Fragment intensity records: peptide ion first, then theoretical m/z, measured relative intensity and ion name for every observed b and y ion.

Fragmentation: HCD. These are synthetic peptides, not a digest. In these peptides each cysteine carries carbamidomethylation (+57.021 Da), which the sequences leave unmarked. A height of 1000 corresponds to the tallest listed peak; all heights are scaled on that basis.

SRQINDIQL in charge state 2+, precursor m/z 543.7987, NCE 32
  132.102  50 "y1"
  244.140  30 "b2"
  260.160  60 "y2"
  300.167  10 "b5 2+"
  357.680  100 "b6 2+"
  372.199  30 "b3"
  485.283  70 "b4"
  599.326  70 "b5"
  714.353  1000 "b6"
  827.437  270 "b7"
  955.496  70 "b8"

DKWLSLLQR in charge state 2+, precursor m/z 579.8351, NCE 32
  175.119  120 "y1"
  244.129  450 "b2"
  303.178  70 "y2"
  416.262  130 "y3"
  430.208  380 "b3"
  522.322  130 "y8 2+"
  529.346  160 "y4"
  543.293  130 "b4"
  616.378  900 "y5"
  630.325  20 "b5"
  729.462  990 "y6"
  743.409  10 "b6"
  915.541  1000 "y7"

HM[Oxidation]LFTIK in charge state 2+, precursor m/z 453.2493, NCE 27
  147.113  1000 "y1"
  260.197  345 "y2"
  285.102  276 "b2"
  323.655  69 "b5 2+"
  361.245  103 "y3"
  398.186  103 "b3"
  508.313  69 "y4"
  545.254  172 "b4"
  621.397  345 "y5"
  646.302  379 "b5"
  759.386  138 "b6"
  768.432  345 "y6"

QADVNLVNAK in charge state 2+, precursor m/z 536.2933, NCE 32
  147.113  250 "y1"
  200.103  160 "b2"
  218.150  270 "y2"
  315.130  90 "b3"
  332.193  720 "y3"
  379.232  20 "y7 2+"
  431.261  600 "y4"
  544.345  400 "y5"
  658.388  1000 "y6"
  757.457  270 "y7"
  872.484  540 "y8"
  925.474  20 "b9"
  943.521  190 "y9"

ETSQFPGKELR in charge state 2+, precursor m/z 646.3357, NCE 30
  175.119  60 "y1"
  231.098  50 "b2"
  288.203  140 "y2"
  350.211  50 "y6 2+"
  417.246  30 "y3"
  423.745  60 "y7 2+"
  446.188  60 "b4"
  487.775  30 "y8 2+"
  531.291  180 "y9 2+"
  581.814  110 "y10 2+"
  593.257  50 "b5"
  602.362  80 "y5"
  699.415  1000 "y6"
  846.483  300 "y7"
  974.542  70 "y8"
  1004.468  40 "b9"
  1061.574  110 "y9"

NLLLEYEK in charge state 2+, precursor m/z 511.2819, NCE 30
  147.113  70 "y1"
  228.134  350 "b2"
  276.155  80 "y2"
  341.218  200 "b3"
  439.219  220 "y3"
  568.261  200 "y4"
  681.345  640 "y5"
  794.429  1000 "y6"
  907.513  30 "y7"

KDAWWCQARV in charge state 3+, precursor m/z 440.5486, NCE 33
  118.086  50 "y1"
  244.129  220 "b2"
  251.126  20 "b4 2+"
  274.187  120 "y2"
  315.166  150 "b3"
  317.160  110 "y5 2+"
  344.166  70 "b5 2+"
  345.224  620 "y3"
  410.200  10 "y6 2+"
  473.283  1000 "y4"
  501.246  230 "b4"
  633.314  670 "y5"
  687.325  90 "b5"
  819.393  40 "y6"

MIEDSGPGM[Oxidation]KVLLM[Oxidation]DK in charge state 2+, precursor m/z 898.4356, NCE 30
  147.113  250 "y1"
  245.132  875 "b2"
  262.140  625 "y2"
  374.174  250 "b3"
  409.175  875 "y3"
  522.259  625 "y4"
  582.312  125 "y10 2+"
  610.823  250 "y11 2+"
  635.343  625 "y5"
  654.339  1000 "y12 2+"
  711.852  625 "y13 2+"
  734.412  125 "y6"
  776.373  875 "y14 2+"
  832.915  250 "y15 2+"
  862.507  250 "y7"
  1161.528  500 "b11"
  1163.616  500 "y10"
  1220.638  375 "y11"
  1274.612  125 "b12"
  1307.670  125 "y12"
  1387.696  375 "b13"

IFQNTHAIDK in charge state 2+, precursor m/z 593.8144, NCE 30
  147.113  520 "y1"
  261.160  320 "b2"
  262.140  310 "y2"
  537.272  1000 "y9 2+"
  583.320  160 "y5"
  684.367  350 "y6"
  798.410  610 "y7"
  812.405  100 "b7"
  926.469  340 "y8"
  1073.537  160 "y9"

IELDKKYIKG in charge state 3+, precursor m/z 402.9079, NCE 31
  204.134  853 "y2"
  243.134  589 "b2"
  304.692  21 "y5 2+"
  317.218  147 "y3"
  356.218  32 "b3"
  368.739  621 "y6 2+"
  426.253  316 "y7 2+"
  471.245  53 "b4"
  480.282  253 "y4"
  482.795  926 "y8 2+"
  547.316  1000 "y9 2+"
  608.377  284 "y5"
  736.472  179 "y6"
  851.499  284 "y7"
  890.498  147 "b7"

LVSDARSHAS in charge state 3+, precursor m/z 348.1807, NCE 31
  106.050  280 "y1"
  177.087  490 "y2"
  213.160  260 "b2"
  314.662  920 "y6 2+"
  372.175  490 "y7 2+"
  401.178  70 "y4"
  415.691  1000 "y8 2+"
  465.225  340 "y9 2+"
  557.279  70 "y5"
  628.316  650 "y6"
  743.343  590 "y7"
  830.375  870 "y8"

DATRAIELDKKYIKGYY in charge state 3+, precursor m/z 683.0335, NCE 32
  182.081  610 "y1"
  187.071  70 "b2"
  258.132  20 "b5 2+"
  288.119  20 "b3"
  345.145  280 "y2"
  379.196  50 "b7 2+"
  402.166  40 "y3"
  444.220  70 "b4"
  467.755  120 "y7 2+"
  515.257  110 "b5"
  530.261  400 "y4"
  531.803  650 "y8 2+"
  557.299  20 "b10 2+"
  589.316  80 "y9 2+"
  621.346  340 "b11 2+"
  628.341  240 "b6"
  643.345  180 "y5"
  645.858  100 "y10 2+"
  702.878  300 "b12 2+"
  757.384  650 "b7"
  759.420  300 "b13 2+"
  802.440  20 "y13 2+"
  806.408  310 "y6"
  823.467  180 "b14 2+"
  851.978  190 "b15 2+"
  870.468  350 "b8"
  933.510  80 "b16 2+"
  934.503  320 "y7"
  985.495  1000 "b9"
  1062.598  30 "y8"
  1113.590  200 "b10"
  1177.625  30 "y9"
  1241.685  20 "b11"

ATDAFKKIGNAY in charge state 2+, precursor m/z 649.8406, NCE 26
  173.092  390 "b2"
  182.081  190 "y1"
  253.118  240 "y2"
  288.119  610 "b3"
  359.156  560 "b4"
  367.161  50 "y3"
  397.232  10 "y7 2+"
  424.183  80 "y4"
  438.253  10 "b8 2+"
  466.764  40 "b9 2+"
  470.766  90 "y8 2+"
  506.225  130 "b5"
  506.285  580 "y9 2+"
  523.785  250 "b10 2+"
  537.267  120 "y5"
  559.304  480 "b11 2+"
  563.798  1000 "y10 2+"
  614.322  670 "y11 2+"
  634.320  50 "b6"
  665.362  540 "y6"
  762.414  160 "b7"
  793.457  590 "y7"
  875.499  250 "b8"
  932.520  80 "b9"
  940.525  440 "y8"
  1011.562  160 "y9"
  1046.563  60 "b10"
  1117.600  30 "b11"
  1126.589  240 "y10"